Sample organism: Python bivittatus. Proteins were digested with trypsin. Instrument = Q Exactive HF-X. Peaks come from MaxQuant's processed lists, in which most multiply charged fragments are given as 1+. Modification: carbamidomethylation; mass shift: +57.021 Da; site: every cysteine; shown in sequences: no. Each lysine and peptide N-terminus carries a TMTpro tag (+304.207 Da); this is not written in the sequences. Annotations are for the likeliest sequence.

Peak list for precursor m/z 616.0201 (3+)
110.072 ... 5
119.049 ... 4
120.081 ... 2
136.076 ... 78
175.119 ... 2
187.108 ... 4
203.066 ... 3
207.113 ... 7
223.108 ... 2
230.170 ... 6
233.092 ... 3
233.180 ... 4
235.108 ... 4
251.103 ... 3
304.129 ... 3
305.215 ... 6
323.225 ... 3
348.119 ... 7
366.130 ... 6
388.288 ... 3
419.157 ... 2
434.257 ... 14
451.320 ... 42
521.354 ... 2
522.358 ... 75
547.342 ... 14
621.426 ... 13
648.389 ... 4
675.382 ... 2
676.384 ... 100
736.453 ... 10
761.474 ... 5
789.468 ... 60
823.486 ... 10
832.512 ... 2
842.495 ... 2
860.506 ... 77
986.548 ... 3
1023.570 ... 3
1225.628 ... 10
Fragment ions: imm(Y) 136.076, internal SD 203.066, internal AY-CO 207.113, internal YS-CO 223.108, internal YS-H2O 233.092, internal AY 235.108, internal YS 251.103, whole tag 305.215, internal YSD-H2O 348.119, internal YSD 366.130, b1 434.257, y1 451.320, y2 522.358, b2 547.342, y3 621.426, a3 648.389, b3 676.384, y4 736.453, a4 761.474, b4 789.468, y5 823.486, a5 832.512, b5-H2O 842.495, b5 860.506, y6 986.548, b6 1023.570, b8 1225.628
Matches:
* EIEIAYSDVAK [99%]
Mods: only the fixed ones | Precursor error: +0.2 ppm | Intensity explained: 93% | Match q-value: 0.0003 | From protein: Chloride intracellular channel protein 4 (LOC103066877, A0A9F2WKT5) | Species: Python bivittatus | Neutral mass: 1845.038 Da | Order not shown by the fragments: none